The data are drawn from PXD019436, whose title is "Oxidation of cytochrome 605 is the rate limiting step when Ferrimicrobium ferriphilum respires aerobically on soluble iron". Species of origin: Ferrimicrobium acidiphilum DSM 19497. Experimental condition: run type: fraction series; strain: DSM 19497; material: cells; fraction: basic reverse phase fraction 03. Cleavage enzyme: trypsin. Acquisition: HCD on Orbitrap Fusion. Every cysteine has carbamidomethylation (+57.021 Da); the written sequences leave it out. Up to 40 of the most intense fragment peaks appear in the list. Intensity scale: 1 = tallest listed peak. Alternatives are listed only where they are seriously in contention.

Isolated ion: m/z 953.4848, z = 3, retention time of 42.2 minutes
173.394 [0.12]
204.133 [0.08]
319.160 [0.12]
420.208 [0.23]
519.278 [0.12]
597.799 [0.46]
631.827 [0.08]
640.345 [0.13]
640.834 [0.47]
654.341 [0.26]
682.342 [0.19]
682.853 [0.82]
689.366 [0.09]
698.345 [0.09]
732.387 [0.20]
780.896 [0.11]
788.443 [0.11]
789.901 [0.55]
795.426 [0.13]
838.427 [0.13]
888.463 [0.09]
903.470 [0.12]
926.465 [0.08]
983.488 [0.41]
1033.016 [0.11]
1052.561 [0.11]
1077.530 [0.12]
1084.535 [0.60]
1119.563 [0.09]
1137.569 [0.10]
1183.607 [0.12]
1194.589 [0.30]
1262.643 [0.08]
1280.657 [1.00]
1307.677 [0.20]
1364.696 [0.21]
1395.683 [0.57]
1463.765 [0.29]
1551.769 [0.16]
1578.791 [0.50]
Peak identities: 204.133 = y2 +GK; 319.160 = y3 +N[Deamidated]; 420.208 = y4 +T; 519.278 = y5 +V; 682.342 = y6 +Y; 795.426 = y7 +L; 926.465 = y8 +M; 983.488 = y9 +G; 1084.535 = y10 +T; 1183.607 = y11 +V; 1280.657 = y12 +P; 640.834 = y12(2+); 1395.683 = y13 +D; 698.345 = y13(2+); 1551.769 = y15 +GV; 788.443 = b7; 903.470 = b8 +D; 1137.569 = b10 +SF; 1194.589 = b11 +G; 597.799 = b11(2+); 1307.677 = b12 +L; 654.341 = b12(2+); 1364.696 = b13 +G; 682.853 = b13(2+); 1463.765 = b14 +V; 732.387 = b14(2+); 1578.791 = b15 +D; 789.901 = b15(2+); 838.427 = b16(2+) +P; 1262.643 = y12-H2O; 631.827 = y12-H2O(2+); 1119.563 = b10-H2O; 780.896 = b15-H2O(2+)
ID: VTHTLHVDSFGLGVDPVTGMLYVTN[Deamidated]GK
Posterior probability: 0.98
Modifications: deamidation on N25
Calculated monoisotopic mass: 2857.4320 Da
Share of listed intensity explained: 92%
Protein match: YncE family protein (FEAC_11740, A0A0D8FUT1)
Position in protein: 92-118
Taxon: Ferrimicrobium acidiphilum
Measured neutral mass: 2857.433 Da
Residues whose order the peaks leave open: V1-V7, S9-F10, G26-K27